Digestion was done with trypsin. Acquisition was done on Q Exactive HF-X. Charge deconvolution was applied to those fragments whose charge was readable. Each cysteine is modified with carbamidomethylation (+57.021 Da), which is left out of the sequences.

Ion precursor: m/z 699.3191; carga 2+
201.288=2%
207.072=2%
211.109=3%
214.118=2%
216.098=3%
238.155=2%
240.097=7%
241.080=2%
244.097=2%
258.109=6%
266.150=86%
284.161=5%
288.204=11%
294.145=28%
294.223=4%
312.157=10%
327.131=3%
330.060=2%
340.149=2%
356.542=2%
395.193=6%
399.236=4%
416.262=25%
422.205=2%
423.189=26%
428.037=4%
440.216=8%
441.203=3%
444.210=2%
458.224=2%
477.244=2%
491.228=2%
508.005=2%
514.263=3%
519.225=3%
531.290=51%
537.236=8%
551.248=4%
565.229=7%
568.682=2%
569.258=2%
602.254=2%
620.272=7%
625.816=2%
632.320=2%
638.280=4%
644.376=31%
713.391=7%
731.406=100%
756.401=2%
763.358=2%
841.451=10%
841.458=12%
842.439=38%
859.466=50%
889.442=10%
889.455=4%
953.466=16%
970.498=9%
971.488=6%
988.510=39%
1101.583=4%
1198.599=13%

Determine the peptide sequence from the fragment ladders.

The precursor at m/z 699.3191 with charge 2+ has a neutral mass of 1396.624 Da.

y fragments, read from the C-terminus, starting with one water and one proton (19.018):
y2 288.204: +269.186 = a mass that would fit L/I + R
y3 416.262: +128.058 = Q
y4 531.290: +115.028 = D
y5 644.376: +113.086 = L/I
y6 731.406: +87.030 = S
y7 859.466: +128.060 = Q
y8 988.510: +129.044 = E
y9 1101.583: +113.073 = L/I
Remaining mass between the last y ion and MH+: 296.05 = a gap, left open

The steps fix {296.05}LEQSLDQ{269.186}, where a mass stands for residues that they leave open. Mass does not tell L from I, so L stands for either.

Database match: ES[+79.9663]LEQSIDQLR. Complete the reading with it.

- ES[+79.9663]: calculated 296.041, observed 296.05
- LR: calculated 269.185, observed 269.186
Calculated mass 1396.624 Da; observed 1396.624 Da.

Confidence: 99%
Annotation:
731.406,y6
531.290,y4
859.466,y7
988.510,y8
842.439,y7-NH3
644.376,y5
416.262,y3
288.204,y2
312.157,b3-H3PO4
841.451,y7-H2O
970.498,y8-H2O
240.097,int EQ-H2O
713.391,y6-H2O
258.109,int EQ
971.488,y8-NH3
1101.583,y9
399.236,y3-NH3
441.203,b4-H3PO4
514.263,y4-NH3
216.098,int QS
444.210,int QSID
569.258,b5-H3PO4
458.224,int LEQS